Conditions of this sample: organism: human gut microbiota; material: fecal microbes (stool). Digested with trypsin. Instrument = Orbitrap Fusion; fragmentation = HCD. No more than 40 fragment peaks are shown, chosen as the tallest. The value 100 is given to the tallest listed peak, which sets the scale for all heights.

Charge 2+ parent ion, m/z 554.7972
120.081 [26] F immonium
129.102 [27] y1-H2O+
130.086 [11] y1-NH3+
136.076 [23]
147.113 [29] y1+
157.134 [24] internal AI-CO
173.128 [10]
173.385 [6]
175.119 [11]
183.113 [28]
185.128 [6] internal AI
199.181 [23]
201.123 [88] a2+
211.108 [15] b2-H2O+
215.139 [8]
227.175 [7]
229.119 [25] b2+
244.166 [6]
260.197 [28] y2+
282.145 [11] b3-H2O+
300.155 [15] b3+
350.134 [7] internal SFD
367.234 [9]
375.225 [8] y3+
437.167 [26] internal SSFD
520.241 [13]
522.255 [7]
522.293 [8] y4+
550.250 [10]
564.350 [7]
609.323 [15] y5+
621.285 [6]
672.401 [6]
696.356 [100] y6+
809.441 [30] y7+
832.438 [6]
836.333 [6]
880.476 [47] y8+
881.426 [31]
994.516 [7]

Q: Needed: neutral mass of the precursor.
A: 1107.580 Da, from (m/z − 1.00728) × 2.

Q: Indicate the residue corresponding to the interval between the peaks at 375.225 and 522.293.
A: Measured gap 147.068 versus residue mass 147.068: a match to phenylalanine (F).

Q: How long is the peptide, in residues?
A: It has 10 residues.

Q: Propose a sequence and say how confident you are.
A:
#1 EVAISSFDIK - very strong

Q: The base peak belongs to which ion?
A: The peak at m/z 696.356 belongs to y6+, i.e. the last 6 residues (SSFDIK), charge 1+.

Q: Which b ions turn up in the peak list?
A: b2 and b3.